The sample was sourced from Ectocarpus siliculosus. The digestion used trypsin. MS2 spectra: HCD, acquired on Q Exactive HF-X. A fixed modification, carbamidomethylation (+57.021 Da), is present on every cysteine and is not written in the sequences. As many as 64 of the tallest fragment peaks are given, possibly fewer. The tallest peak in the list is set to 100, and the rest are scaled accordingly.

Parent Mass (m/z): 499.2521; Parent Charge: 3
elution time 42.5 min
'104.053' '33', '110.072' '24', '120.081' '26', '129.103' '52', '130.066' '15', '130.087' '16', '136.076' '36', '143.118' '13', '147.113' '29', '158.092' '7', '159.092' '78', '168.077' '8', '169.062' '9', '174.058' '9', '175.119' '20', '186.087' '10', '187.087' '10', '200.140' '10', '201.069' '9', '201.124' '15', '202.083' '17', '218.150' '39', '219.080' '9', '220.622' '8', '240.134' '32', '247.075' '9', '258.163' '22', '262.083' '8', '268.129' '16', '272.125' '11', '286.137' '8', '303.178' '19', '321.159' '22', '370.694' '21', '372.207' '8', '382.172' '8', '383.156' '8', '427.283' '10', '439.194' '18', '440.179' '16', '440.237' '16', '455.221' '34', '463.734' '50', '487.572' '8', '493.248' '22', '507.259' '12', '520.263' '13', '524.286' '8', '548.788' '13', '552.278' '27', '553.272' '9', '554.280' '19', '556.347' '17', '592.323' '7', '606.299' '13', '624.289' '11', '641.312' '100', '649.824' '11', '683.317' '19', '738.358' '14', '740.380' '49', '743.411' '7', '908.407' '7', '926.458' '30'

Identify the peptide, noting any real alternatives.
- QGVDGIWVSNHGAR - 99%

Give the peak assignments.
175.119 is y1; 303.178 is y3; 440.237 is y4; 220.622 is y4(2+); 554.280 is y5; 641.312 is y6; 321.159 is y6(2+); 740.380 is y7; 370.694 is y7(2+); 926.458 is y8; 463.734 is y8(2+); 548.788 is y10(2+); 606.299 is y11(2+); 186.087 is b2; 624.289 is y6-NH3; 455.221 is y8-NH3(2+); 168.077 is b2-H2O; 169.062 is b2-NH3; 268.129 is b3-NH3; 382.172 is b4-H2O; 383.156 is b4-NH3; 439.194 is b5-H2O; 440.179 is b5-NH3; 552.278 is b6-H2O; 738.358 is b7-H2O; 158.092 is a2; 493.248 is parent-H2O(3+); 202.083 is internal-SN; 272.125 is internal-GVD; 286.137 is internal-DGI; 110.072 is immonium H; 159.092 is immonium W

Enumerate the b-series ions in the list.
b2.

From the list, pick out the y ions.
y1, y3, y4, y5, y6, y7, y8, y10 and y11.

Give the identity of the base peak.
The peak at m/z 641.312 is y6: the last 6 residues (SNHGAR), charge 1+.

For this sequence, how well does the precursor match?
The error is +1.1 ppm relative to the theoretical m/z of 499.2515.